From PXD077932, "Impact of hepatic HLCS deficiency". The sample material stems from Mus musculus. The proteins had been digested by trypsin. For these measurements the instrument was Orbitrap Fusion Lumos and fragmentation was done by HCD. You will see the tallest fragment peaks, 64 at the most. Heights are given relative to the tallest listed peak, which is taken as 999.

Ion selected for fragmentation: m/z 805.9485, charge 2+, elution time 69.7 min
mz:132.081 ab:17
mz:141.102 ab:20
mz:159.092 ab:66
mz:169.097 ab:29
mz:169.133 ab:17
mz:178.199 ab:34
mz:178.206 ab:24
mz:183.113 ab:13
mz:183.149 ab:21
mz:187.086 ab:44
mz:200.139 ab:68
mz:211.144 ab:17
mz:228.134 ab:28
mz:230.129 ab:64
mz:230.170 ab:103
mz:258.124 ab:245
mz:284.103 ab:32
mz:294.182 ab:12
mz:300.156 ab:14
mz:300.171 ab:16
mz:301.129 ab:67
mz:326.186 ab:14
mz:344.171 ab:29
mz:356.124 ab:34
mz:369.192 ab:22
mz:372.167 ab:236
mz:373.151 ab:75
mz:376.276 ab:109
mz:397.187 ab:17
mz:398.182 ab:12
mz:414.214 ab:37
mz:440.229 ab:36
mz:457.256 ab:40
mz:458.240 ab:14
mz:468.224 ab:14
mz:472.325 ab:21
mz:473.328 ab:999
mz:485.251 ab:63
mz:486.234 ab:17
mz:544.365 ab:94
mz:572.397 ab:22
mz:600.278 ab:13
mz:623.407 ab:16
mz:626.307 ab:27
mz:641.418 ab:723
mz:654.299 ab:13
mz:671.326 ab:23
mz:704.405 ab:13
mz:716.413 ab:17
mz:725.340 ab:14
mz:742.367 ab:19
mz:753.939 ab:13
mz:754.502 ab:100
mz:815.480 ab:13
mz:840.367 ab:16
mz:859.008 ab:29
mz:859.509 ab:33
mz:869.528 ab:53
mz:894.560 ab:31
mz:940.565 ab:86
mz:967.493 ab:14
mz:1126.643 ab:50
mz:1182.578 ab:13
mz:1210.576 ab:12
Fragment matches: 376.28: y1; 473.33: y2; 544.37: y3; 641.42: y4; 754.50: y5; 869.53: y6; 940.57: y7; 1126.64: y8; 258.12: b2; 372.17: b3; 485.25: b4; 671.33: b5; 742.37: b6; 623.41: y4-18; 468.22: b4-17; 654.30: b5-17; 725.34: b6-17; 840.37: b7-17; 230.13: a2; 344.17: a3; 457.26: a4; 141.10: int PA-28; 169.10: int PA; 183.15: int IP-28; 200.14: int NI-28; 211.14: int IP; 228.13: int NI; 300.16: int ADI; 300.17: int IW; 301.13: int WN; 373.15: int WAD; 414.21: int WNI; 486.23: int IWAD; 159.09: immonium W; 230.17: tag ion
Suggested sequence: AWNIWADIPAPK[+229.1629]
Match probability: 0.99
Other candidates: -
PTMs: a TMT 6/10/11-plex tag on K12 | Molecular formula: C75[13C]4H116N17[15N]O18 | Error: +0.3 ppm | Share of listed intensity explained: 85% | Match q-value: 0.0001 | Source protein: Alpha-aminoadipic semialdehyde dehydrogenase (Aldh7a1, Q9DBF1) | Protein's organism: Mus musculus | Precursor neutral mass: 1609.882 Da